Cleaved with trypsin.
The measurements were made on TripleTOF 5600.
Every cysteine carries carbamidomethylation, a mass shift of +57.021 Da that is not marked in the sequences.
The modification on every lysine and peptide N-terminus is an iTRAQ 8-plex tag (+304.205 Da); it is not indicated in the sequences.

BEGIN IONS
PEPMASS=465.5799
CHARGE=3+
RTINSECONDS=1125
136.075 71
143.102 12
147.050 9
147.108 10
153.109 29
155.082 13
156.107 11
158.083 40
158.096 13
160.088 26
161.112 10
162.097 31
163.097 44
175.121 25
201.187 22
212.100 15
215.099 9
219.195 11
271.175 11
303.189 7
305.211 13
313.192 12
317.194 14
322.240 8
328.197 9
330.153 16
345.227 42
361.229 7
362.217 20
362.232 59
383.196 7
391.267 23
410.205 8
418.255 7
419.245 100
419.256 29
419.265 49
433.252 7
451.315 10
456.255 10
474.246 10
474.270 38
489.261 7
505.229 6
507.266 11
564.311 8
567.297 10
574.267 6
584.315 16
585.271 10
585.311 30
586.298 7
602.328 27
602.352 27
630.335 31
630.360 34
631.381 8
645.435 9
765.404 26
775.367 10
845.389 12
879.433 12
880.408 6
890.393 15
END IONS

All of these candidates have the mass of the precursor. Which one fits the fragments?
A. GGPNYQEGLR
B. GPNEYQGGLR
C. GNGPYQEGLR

Chosen: A (GGPNYQEGLR). How many b and y ions does each candidate match? 10 for A, 3 for B and 8 for C.

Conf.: secure, 99%
Fragment matches:
mz,ion
136.075,imm. Y
175.121,y1
271.175,y2-NH3
328.197,y3-NH3
345.227,y3
362.232,b1
383.196,y6++
391.267,a2
419.256,b2
456.255,y4-H2O
474.270,y4
584.315,y5-H2O
602.328,y5
630.360,b4
765.404,y6
879.433,y7